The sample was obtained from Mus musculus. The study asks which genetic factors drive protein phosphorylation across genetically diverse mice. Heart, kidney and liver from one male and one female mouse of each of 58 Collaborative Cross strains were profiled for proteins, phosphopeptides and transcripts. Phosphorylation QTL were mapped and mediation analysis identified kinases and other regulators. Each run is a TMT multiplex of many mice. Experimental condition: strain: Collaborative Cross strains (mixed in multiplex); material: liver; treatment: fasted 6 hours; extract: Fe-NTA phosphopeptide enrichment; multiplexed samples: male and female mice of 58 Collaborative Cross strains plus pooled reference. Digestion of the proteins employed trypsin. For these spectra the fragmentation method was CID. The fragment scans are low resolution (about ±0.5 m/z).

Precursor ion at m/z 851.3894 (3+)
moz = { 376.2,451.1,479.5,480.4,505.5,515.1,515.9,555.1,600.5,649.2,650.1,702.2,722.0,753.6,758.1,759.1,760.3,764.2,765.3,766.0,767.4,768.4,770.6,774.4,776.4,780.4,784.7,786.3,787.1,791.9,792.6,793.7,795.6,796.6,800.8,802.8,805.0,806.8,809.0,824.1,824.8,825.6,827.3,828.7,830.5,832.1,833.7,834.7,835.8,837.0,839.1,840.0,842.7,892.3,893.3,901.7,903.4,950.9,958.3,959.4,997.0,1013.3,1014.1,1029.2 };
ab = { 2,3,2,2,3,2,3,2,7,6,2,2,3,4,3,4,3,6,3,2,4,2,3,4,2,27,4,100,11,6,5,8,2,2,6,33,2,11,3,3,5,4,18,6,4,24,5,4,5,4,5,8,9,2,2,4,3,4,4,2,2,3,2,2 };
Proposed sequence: (+229.16)-QQS(+79.97)FSGS(+79.97)LEGLAGHDGSEK(+229.16)
How sure: toss-up, 40%
Close rivals: (+229.16)-QQS(+79.97)FS(+79.97)GSLEGLAGHDGSEK(+229.16) - long shot, 30%; (+229.16)-QQSFS(+79.97)GS(+79.97)LEGLAGHDGSEK(+229.16) - long shot, 20%
Too few site-determining ions to place the modification firmly.
From protein: Pleckstrin homology domain-containing family G member 3 (Plekhg3, Q4VAC9); Taxon: Mus musculus
Assignments (top candidate): 376.2 = y(1), 555.1 = b(3)-H3PO4, 649.2 = y(4), 650.1 = y(4) iso1, 702.2 = b(4)-H3PO4, 764.2 = y(5), 765.3 = y(5) iso1, 903.4 = b(15)-H3PO4++, 958.3 = y(7), 959.4 = y(7) iso1, 1013.3 = b(7)-H3PO4